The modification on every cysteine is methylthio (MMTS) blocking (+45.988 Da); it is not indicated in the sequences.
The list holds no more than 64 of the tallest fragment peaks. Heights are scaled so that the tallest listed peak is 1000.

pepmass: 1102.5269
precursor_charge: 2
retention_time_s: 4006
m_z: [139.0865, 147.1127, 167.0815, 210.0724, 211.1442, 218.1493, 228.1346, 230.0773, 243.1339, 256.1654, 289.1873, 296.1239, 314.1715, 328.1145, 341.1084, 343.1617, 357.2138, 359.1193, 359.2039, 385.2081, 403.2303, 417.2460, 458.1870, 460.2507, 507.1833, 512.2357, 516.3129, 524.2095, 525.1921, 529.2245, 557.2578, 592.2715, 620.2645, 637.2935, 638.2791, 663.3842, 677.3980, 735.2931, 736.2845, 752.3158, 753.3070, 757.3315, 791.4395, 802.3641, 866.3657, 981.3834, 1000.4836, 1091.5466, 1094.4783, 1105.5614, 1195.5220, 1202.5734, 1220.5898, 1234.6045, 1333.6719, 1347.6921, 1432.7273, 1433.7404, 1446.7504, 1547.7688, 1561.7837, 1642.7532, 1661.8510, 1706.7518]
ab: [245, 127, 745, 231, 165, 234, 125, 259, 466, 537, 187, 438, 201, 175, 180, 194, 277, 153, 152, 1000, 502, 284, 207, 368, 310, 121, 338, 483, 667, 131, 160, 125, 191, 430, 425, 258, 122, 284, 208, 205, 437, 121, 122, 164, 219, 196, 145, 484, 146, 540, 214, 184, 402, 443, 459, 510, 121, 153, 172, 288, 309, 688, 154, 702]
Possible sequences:
* AALEIPDDLATIDGSM(+15.99)DTPSR [90%]
Mods: oxidation on M16
Calculated monoisotopic mass: 2203.0314 Da
Cleavages seen: 8 of 20
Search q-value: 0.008
From protein: Immunoglobulin domain and leucine-rich repeat-containing protein 2 (iglr-2, P34595)
Residues the ladder does not order: A1-L3, P6-A10, I12-D13, G14-D17, P19-R21
Fragment matches: 256.1654 (b3) | 357.2138 (a4) | 359.2039 (y3) | 385.2081 (b4) | 460.2507 (y4) | 802.3641 (y8-CH4SO) | 866.3657 (y8) | 1094.4783 (y10) | 1195.5220 (y11) | 1642.7532 (y16-CH4SO) | 1706.7518 (y16)

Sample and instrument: The study covers Caenorhabditis elegans and Homo sapiens. Experimental condition: material: whole worms; genotype: HA::PAQR-2 (endogenous tag); extract: anti-HA immunoprecipitate; method: Q Exactive HF, HCD. For digestion, trypsin was used. Ions fragmented via HCD.